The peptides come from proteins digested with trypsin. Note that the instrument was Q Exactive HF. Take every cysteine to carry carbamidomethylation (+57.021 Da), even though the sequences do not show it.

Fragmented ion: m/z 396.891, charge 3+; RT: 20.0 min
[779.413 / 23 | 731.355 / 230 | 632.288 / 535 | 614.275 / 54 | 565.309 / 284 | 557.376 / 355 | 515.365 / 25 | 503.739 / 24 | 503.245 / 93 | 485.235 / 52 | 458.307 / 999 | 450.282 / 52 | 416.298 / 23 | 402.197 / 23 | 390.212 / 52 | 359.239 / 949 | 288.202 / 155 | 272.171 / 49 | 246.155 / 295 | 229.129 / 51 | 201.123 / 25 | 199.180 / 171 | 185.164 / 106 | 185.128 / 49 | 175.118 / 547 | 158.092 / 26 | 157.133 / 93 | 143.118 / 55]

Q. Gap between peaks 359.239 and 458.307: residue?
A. The spacing of 99.068 matches valine (V), whose residue mass is 99.068.

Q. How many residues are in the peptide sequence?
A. 11 residues in total.

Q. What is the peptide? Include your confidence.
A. KTGDTEVVLAR (very high, 99%)

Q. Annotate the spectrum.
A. 175.118: y1, 246.155: y2, 359.239: y3, 458.307: y4, 557.376: y5, 402.197: b4, 503.245: b5, 632.288: b6, 731.355: b7, 158.092: y1-NH3, 229.129: y2-NH3, 485.235: b5-H2O, 614.275: b6-H2O, 157.133: int(LA-CO), 185.128: int(LA)

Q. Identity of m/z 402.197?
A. m/z 402.197 is identified as b4, representing the first 4 residues (KTGD), charge 1+.